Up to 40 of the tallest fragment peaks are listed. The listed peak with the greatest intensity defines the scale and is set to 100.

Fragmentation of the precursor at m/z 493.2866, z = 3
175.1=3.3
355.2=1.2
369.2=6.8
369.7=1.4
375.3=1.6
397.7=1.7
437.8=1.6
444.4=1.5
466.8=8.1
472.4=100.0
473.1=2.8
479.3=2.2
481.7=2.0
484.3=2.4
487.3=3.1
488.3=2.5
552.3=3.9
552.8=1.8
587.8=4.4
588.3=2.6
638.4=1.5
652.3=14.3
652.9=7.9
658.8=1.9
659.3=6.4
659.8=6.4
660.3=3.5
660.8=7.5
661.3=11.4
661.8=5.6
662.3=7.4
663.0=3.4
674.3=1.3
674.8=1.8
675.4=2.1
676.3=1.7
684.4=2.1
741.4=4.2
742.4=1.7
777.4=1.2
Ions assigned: 175.1 (y1), 684.4 (y6), 741.4 (y7), 369.2 (b3++), 552.3 (b7++), 587.8 (b8++), 652.3 (b9++), 742.4 (y7 isotope)
Putative IDs:
#1 [TMTpro]-RFEGPVLAER [firm]
Modifications: a TMTpro tag on the N-terminus
Formula: C60[13C]7H109N17[15N]2O18
Precursor mass error: +0.4 ppm
Explained intensity: 16%

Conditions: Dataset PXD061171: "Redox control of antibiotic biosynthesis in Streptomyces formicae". The sample was sourced from Streptomyces formicae. Recorded for this sample: material: whole-cell biomass; medium: SFM agar; time: 5 days growth. The protease here was trypsin. Acquired on Orbitrap Eclipse with CID. Fragment masses are of low resolution, good to about 0.5 m/z.